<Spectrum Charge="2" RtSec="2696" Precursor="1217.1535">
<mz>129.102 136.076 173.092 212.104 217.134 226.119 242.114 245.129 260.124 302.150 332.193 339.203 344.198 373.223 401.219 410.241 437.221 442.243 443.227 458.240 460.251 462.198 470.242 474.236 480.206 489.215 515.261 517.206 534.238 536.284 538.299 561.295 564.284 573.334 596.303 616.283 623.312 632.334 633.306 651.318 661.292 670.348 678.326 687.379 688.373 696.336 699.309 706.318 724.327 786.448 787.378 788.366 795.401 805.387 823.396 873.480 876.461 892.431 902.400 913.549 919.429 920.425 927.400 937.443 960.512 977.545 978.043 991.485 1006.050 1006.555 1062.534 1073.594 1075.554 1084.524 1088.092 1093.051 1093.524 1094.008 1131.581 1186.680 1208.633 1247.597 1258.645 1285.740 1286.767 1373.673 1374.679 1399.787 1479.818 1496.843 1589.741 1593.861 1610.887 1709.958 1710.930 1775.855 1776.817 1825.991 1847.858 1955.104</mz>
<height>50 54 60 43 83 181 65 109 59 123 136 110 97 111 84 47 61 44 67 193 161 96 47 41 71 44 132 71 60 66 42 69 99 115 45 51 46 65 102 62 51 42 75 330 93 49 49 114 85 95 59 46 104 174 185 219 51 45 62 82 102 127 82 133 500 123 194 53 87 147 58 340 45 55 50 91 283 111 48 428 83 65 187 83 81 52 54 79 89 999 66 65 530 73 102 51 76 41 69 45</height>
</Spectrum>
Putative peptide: TASYGPFVNPNVLLSSVNLQNAK, 90%
Elemental formula: C109H173N29O34; Monoisotopic mass: 2432.2700 Da; Error: +9.2 ppm; Bond coverage: 18 of 22; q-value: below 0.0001; From protein: Uncharacterized protein (Amuc_1599, B2ULN2); Protein's organism: Akkermansia muciniphila
Peak labels: 129.102: y1-H2O | 136.076: imm(Y) | 173.092: b2 | 212.104: int NP | 217.134: int PF-CO | 242.114: b3-H2O | 245.129: int PF | 260.124: b3 | 302.150: int GPF | 332.193: y3 | 344.198: int PFV | 401.219: int GPFV | 442.243: y4-H2O | 443.227: y4-NH3 | 458.240: int PFVN | 460.251: y4 | 462.198: b5-H2O | 480.206: b5 | 573.334: y5 | 670.348: y6-NH3 | 687.379: y6 | 696.336: a7 | 706.318: b7-H2O | 724.327: b7 | 786.448: y7 | 795.401: a8 | 805.387: b8-H2O | 823.396: b8 | 873.480: y8 | 919.429: b9-H2O | 920.425: b9-NH3 | 937.443: b9 | 960.512: y9 | 977.545: y18 2+ | 978.043: y18 2+ isotope | 1006.050: y19 2+ | 1006.555: y19 2+ isotope | 1073.594: y10 | 1186.680: y11 | 1208.633: precursor-NH3 2+ | 1247.597: b12 | 1285.740: y12 | 1399.787: y13 | 1479.818: y14-NH3 | 1496.843: y14 | 1593.861: y15-NH3 | 1610.887: y15 | 1709.958: y16

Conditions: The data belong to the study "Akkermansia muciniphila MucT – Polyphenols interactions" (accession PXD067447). The sample derives from Akkermansia muciniphila ATCC BAA-835. Sample details: strain: MucT (ATCC BAA-835); material: cells; medium: basal medium; treatment: vehicle control; time: 21 h. Proteolysis: trypsin. Instrument used: Orbitrap Exploris 480. Fragmentation used: HCD.